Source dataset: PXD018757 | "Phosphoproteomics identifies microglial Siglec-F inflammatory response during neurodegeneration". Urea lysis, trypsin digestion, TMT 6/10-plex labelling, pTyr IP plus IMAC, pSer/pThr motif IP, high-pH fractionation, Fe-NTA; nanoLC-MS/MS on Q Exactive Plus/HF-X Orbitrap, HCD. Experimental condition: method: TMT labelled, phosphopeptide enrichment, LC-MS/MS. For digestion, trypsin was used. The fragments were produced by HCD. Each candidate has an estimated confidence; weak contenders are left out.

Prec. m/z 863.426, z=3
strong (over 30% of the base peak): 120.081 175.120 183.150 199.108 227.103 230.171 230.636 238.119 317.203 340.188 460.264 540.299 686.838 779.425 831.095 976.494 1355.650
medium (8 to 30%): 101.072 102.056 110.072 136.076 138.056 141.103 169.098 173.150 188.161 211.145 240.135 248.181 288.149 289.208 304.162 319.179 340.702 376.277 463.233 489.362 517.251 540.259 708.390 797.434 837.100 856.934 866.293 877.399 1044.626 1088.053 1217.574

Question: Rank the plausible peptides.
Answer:
1. (tmt)-SPGS(ph)PAAPELPIETELDDRER [0.98]

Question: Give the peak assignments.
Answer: b4-H3PO4 (540.299) | tag ion (230.171) | b1 (317.203) | y1 (175.120) | int(PEL) (340.188) | b7-H3PO4 (779.425) | y3 (460.264) | y11++ (686.838) | y3++ (230.636) | y11-NH3 (1355.650) | y4++ (288.149) | y8++ (517.251) | b7 (877.399) | b6-H3PO4 (708.390) | y2 (304.162) | a1 (289.208) | int(PAA) (240.135) | imm E (102.056)

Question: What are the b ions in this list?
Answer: b1 and b7.

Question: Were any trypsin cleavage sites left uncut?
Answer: Total missed: 1 (after R19).